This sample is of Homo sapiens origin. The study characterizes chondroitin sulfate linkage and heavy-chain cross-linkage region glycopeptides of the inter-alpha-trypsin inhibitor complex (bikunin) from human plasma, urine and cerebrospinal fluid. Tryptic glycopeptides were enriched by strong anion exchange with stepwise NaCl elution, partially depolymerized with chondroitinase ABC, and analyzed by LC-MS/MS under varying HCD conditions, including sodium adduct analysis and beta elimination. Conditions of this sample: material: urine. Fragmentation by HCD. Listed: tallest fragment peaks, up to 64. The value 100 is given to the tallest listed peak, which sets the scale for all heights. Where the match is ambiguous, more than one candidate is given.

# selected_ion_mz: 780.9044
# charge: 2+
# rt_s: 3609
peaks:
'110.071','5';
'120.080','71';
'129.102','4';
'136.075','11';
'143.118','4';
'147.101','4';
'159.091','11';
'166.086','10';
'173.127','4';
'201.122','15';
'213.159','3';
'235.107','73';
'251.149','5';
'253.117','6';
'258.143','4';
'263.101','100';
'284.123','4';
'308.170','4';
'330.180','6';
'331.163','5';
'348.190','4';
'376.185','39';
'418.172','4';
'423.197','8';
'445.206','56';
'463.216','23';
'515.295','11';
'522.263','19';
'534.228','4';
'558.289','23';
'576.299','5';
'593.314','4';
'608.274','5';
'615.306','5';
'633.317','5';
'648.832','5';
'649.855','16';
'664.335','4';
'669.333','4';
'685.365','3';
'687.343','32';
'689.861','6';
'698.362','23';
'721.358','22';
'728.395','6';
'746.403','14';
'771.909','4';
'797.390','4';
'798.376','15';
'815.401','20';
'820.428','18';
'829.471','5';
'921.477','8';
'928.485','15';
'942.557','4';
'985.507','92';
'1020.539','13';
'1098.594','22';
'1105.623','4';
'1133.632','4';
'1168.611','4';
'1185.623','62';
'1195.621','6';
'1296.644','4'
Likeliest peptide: DFISLGLQDGHLVF, probability 99%
Mods: none
Chemical formula: C73H109N17O21
Mass error: -2.7 ppm
From protein: Basement membrane-specific heparan sulfate proteoglycan core protein (HSPG2, P98160)
Order not shown by the fragments: D1-F2, D9-G10, H11-L12
Peaks accounted for: 110.071 is immonium H, 120.080 is immonium F, 166.086 is y1, 173.127 is int IS-CO, 201.122 is int IS, 213.159 is int LV, 235.107 is a2, 251.149 is int HL, 258.143 is int SLG, 263.101 is b2, 308.170 is int GHL, 348.190 is a3, 376.185 is b3, 423.197 is int DGHL, 445.206 is b4-H2O, 463.216 is b4, 515.295 is y4, 558.289 is b5-H2O, 576.299 is b5, 593.314 is y11++, 615.306 is b6-H2O, 633.317 is b6, 648.832 is b12++, 649.855 is y12++, 669.333 is y6-H2O, 687.343 is y6, 698.362 is b13++, 728.395 is b7-H2O, 746.403 is b7, 797.390 is y7-H2O, 798.376 is y7-NH3, 815.401 is y7, 928.485 is y8, 985.507 is y9, 1098.594 is y10, 1185.623 is y11, 1296.644 is b12